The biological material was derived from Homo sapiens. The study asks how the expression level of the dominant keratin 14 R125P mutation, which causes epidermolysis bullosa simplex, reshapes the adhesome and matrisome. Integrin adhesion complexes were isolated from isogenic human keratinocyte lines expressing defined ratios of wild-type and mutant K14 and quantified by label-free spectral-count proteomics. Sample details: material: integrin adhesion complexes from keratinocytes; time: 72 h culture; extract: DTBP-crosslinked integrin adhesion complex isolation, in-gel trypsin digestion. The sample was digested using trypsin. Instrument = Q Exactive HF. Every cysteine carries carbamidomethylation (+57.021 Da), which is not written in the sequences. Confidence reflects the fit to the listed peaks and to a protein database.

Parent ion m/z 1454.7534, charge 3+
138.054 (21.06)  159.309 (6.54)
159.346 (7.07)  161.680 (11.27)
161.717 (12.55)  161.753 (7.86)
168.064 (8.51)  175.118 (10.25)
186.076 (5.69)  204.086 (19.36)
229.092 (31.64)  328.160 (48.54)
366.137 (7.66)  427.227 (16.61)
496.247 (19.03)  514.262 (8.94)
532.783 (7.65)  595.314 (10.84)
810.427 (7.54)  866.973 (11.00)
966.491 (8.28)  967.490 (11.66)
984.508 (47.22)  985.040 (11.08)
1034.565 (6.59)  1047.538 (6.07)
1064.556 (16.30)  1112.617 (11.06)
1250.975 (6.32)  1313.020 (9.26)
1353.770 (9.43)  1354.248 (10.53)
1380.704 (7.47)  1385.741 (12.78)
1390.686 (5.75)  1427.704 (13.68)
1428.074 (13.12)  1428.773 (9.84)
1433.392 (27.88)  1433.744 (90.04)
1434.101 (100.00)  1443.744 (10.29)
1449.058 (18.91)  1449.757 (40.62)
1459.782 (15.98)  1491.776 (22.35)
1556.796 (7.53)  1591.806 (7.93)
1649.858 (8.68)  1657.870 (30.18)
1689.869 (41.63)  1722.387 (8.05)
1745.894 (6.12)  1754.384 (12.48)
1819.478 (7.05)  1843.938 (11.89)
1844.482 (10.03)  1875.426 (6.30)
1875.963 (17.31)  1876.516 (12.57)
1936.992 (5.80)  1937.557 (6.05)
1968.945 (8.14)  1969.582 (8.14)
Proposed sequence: NNVVSVNKEPVAEPDIM(ox)ATNGVVHVITNVLQPPANRPQER
Certainty: high, 90%
Mods: oxidation on M17
Elemental formula: C187H309N57O61S
Mass error: -3.8 ppm
Intensity explained: 47%
Backbone bonds with an ion: 17 of 39
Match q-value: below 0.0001
From protein: Transforming growth factor-beta-induced protein ig-h3 (TGFBI, Q15582)
Protein positions: 603-642
Precursor neutral mass: 4361.238 Da
Residues whose order the peaks leave open: V6-K8, P10-V11, A12-E13, P14-D15, I16-N20, G21-V22, H24-V25, T27-Q31, P33-E39
Labelled peaks:
138.054 (21.06) [unassigned]  159.309 (6.54) [unassigned]
159.346 (7.07) [unassigned]  161.680 (11.27) [unassigned]
161.717 (12.55) [unassigned]  161.753 (7.86) [unassigned]
168.064 (8.51) [unassigned]  175.118 (10.25) [y1]
186.076 (5.69) [unassigned]  204.086 (19.36) [unassigned]
229.092 (31.64) [b2]  328.160 (48.54) [b3]
366.137 (7.66) [unassigned]  427.227 (16.61) [b4]
496.247 (19.03) [b5-H2O]  514.262 (8.94) [b5]
532.783 (7.65) [y9++]  595.314 (10.84) [b6-H2O]
810.427 (7.54) [y14++]  866.973 (11.00) [y15++]
966.491 (8.28) [b9-H2O]  967.490 (11.66) [y8]
984.508 (47.22) [b9]  985.040 (11.08) [y17++]
1034.565 (6.59) [y18++]  1047.538 (6.07) [y9-NH3]
1064.556 (16.30) [y9]  1112.617 (11.06) [y20++]
1250.975 (6.32) [unassigned]  1313.020 (9.26) [unassigned]
1353.770 (9.43) [unassigned]  1354.248 (10.53) [unassigned]
1380.704 (7.47) [b13]  1385.741 (12.78) [y25++]
1390.686 (5.75) [unassigned]  1427.704 (13.68) [unassigned]
1428.074 (13.12) [unassigned]  1428.773 (9.84) [unassigned]
1433.392 (27.88) [unassigned]  1433.744 (90.04) [unassigned]
1434.101 (100.00) [unassigned]  1443.744 (10.29) [unassigned]
1449.058 (18.91) [parent-NH3+++]  1449.757 (40.62) [unassigned]
1459.782 (15.98) [y27-CH4SO++]  1491.776 (22.35) [y27++]
1556.796 (7.53) [unassigned]  1591.806 (7.93) [y29++]
1649.858 (8.68) [b31++]  1657.870 (30.18) [y31-CH4SO++]
1689.869 (41.63) [y31++]  1722.387 (8.05) [y32-CH4SO++]
1745.894 (6.12) [y32-NH3++]  1754.384 (12.48) [y32++]
1819.478 (7.05) [unassigned]  1843.938 (11.89) [unassigned]
1844.482 (10.03) [unassigned]  1875.426 (6.30) [unassigned]
1875.963 (17.31) [unassigned]  1876.516 (12.57) [unassigned]
1936.992 (5.80) [unassigned]  1937.557 (6.05) [unassigned]
1968.945 (8.14) [unassigned]  1969.582 (8.14) [unassigned]